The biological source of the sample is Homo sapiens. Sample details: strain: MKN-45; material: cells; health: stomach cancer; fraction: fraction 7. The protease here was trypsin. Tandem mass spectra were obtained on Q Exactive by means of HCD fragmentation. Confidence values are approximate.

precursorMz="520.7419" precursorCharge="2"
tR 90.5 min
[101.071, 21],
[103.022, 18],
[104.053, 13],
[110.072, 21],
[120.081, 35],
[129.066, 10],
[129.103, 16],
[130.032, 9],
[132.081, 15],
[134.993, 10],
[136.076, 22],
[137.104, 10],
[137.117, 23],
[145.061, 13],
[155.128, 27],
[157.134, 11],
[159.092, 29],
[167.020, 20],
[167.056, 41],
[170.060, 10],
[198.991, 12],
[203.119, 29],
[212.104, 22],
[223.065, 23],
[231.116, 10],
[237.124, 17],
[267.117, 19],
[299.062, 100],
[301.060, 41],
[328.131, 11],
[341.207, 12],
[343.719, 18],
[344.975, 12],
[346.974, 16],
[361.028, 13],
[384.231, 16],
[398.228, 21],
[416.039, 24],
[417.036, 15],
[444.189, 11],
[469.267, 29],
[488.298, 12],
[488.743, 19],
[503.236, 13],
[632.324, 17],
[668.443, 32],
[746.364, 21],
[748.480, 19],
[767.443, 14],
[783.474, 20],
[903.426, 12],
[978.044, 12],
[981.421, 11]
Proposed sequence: M[Oxidation]FNYAGWK[Label:13C(6)15N(2)] (confidence 99%)
Mods: oxidation on M1 and a heavy SILAC label on K8 | Molecular formula: C43[13C]6H65N9[15N]2O12S | Calculated mass: 1039.4677 Da | Cleavages seen: 6 of 7 | Protein: Ceramide synthase 2 (CERS2, Q96G23) | Position in protein: 251-258 | Protein's organism: Homo sapiens | Measured neutral mass: 1039.469 Da | Stretches of unproven order: M1-F2
Annotation: 104.05: imm M, 120.08: imm F, 136.08: imm Y, 137.12: y(1)-H2O, 155.13: y(1), 159.09: imm W, 267.12: a(2), 341.21: y(2), 398.23: y(3), 469.27: y(4), 488.74: parent-CH4SO²⁺, 632.32: y(5), 746.36: y(6)